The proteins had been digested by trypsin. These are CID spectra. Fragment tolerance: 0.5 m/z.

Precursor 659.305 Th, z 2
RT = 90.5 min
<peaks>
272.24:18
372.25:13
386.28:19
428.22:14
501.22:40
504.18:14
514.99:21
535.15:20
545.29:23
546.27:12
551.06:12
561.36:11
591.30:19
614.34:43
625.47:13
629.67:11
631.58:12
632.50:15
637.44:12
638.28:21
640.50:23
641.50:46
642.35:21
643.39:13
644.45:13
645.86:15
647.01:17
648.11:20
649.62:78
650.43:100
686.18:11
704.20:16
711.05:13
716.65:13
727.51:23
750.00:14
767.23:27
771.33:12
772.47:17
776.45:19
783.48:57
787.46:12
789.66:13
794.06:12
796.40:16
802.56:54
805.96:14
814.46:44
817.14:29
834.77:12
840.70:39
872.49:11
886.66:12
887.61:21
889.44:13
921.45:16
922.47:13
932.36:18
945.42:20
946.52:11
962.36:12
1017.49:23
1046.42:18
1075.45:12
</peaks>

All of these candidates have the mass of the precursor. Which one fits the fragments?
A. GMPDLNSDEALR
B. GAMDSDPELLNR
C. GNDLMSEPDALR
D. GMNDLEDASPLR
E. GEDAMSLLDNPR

Answer E: GEDAMSLLDNPR.

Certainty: strong, 90%
Fragment annotation: y2 272.24 | y3 386.28 | y4 501.22 | b5 504.18 | b6 591.30 | y5 614.34 | precursor-H2O++ 650.43 | b7 704.20 | y6 727.51 | y7 814.46 | b9 932.36 | y8 945.42 | y8 M+1 946.52 | b10 1046.42